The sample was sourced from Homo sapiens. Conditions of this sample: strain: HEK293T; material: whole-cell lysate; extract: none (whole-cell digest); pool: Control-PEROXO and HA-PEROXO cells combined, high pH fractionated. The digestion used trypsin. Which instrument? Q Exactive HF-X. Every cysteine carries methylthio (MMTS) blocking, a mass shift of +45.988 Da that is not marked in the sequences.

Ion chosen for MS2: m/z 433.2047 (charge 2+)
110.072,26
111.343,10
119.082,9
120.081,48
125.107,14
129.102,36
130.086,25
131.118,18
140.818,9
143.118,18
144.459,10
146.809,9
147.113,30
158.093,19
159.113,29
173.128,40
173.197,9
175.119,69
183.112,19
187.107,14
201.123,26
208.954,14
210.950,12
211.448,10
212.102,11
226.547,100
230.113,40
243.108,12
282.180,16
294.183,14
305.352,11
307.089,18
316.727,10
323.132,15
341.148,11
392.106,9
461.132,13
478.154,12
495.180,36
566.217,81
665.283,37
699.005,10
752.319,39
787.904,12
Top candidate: LSVAGNCR 0.99
Chemical formula: C33H60N12O11S2; Precursor mass error: +0.3 ppm; Intensity explained: 46%; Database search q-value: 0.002; Protein match: NADH-ubiquinone oxidoreductase 75 kDa subunit, mitochondrial (NDUFS1, P28331); Protein positions: 69-76; Precursor neutral mass: 864.395 Da; Stretches of unproven order: G5-C7
Fragment matches: y1-17 (158.09); int. SV-28 (159.11); a2 (173.13); y1 (175.12); b2-18 (183.11); int. SV (187.11); b2 (201.12); int. AGN (243.11); b3-18 (282.18); y2-17 (307.09); int. AGNC (392.11); y4-17 (478.15); y4 (495.18); y5 (566.22); y6 (665.28); y7 (752.32)